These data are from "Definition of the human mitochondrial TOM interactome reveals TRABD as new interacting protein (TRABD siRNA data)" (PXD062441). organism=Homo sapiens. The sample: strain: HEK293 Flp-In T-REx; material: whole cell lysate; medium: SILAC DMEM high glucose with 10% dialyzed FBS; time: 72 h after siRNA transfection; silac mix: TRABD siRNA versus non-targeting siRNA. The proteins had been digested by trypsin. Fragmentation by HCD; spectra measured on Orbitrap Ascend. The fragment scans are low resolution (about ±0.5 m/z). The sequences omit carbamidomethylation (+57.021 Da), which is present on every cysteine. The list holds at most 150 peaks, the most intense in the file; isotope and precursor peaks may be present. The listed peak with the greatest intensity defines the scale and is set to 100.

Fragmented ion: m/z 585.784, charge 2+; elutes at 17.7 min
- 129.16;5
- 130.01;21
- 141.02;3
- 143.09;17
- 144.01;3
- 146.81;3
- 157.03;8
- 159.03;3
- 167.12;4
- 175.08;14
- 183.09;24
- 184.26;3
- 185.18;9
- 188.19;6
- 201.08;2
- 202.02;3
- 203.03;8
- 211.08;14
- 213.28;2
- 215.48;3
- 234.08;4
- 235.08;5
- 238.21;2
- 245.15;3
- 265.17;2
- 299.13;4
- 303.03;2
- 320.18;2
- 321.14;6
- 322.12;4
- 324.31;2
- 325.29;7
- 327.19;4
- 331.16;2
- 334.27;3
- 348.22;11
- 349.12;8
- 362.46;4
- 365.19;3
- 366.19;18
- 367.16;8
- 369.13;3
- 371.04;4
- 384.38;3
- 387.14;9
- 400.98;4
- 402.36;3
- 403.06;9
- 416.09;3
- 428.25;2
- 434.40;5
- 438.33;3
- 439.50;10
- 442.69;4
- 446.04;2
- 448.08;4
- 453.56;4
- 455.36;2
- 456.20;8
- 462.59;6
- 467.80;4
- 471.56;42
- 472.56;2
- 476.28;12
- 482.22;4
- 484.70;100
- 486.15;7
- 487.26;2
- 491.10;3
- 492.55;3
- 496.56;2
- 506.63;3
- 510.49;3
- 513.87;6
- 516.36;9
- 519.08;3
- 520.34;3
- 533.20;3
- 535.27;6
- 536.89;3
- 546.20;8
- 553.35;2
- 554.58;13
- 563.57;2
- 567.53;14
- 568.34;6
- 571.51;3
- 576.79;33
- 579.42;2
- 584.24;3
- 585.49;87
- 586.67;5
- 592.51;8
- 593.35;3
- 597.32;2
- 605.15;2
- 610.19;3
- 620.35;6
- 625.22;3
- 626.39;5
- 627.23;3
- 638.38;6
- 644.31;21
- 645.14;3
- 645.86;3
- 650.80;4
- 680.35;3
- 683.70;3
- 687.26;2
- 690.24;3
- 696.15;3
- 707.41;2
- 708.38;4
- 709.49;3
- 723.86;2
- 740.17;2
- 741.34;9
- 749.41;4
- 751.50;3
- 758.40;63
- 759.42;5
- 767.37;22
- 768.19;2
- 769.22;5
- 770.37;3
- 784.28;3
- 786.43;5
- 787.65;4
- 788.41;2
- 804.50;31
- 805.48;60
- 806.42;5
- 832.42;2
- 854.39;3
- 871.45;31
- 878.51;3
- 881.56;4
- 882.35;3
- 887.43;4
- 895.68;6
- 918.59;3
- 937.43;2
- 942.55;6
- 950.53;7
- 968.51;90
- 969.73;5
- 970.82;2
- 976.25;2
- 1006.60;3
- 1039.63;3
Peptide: TTPLNQESDR[+10.0083] - 0.99
Chemical formula: C40[13C]6H77N11[15N]4O20
Backbone bonds with an ion: 7 of 9
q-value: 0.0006
Measured neutral mass: 1169.553 Da
Fragment matches:
ion	m/z
a2	175.08
y1	185.18
b2	203.03
y3	387.14
y8²⁺	484.70
y4	516.36
precursor-H2O²⁺	576.79
b6-NH3	638.38
y5	644.31
y5 13C	645.14
y6-NH3	741.34
y6	758.40
y6 13C	759.42
b7-NH3	767.37
b7-NH3 13C	768.19
y7	871.45
y8-H2O	950.53
y8	968.51